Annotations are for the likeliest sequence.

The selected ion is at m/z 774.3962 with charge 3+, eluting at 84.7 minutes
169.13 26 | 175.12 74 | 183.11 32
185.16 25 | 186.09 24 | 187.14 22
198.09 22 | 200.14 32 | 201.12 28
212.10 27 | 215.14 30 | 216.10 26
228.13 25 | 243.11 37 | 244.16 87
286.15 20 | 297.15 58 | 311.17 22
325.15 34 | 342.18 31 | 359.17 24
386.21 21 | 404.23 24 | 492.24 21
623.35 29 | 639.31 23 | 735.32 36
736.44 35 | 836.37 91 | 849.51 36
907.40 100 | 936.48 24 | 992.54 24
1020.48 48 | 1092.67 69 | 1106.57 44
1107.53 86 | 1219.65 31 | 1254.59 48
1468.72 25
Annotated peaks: y_7 (907.40); y_6 (836.37); y_9 (1107.53); y_1 (175.12); y_10 (1254.59); y_8 (1020.48); y_5 (735.32); a_2 (200.14); internal VT-H2O (183.11); internal TI (215.14); internal VT (201.12); internal NP (212.10); internal TN (216.10); y_12 (1468.72); b_2 (228.13); b_9-NH3 (936.48); b_6-NH3 (639.31); internal TN-H2O (198.09); internal TI-CO (187.14); internal NPV (311.17); y_3 (492.24)
Proposed peptide: QVEGKNPVTIFSLATNEMWR with an M+1 precursor
P(correct): 0.90
Next best: none close
Formula: C103H162N28O31S
Matched intensity: 55%
Organism: Homo sapiens
Observed mass: 2320.167 Da (M+1 peak)

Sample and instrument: Sample organism: Homo sapiens. Protease: trypsin. Fragmentation was carried out by HCD.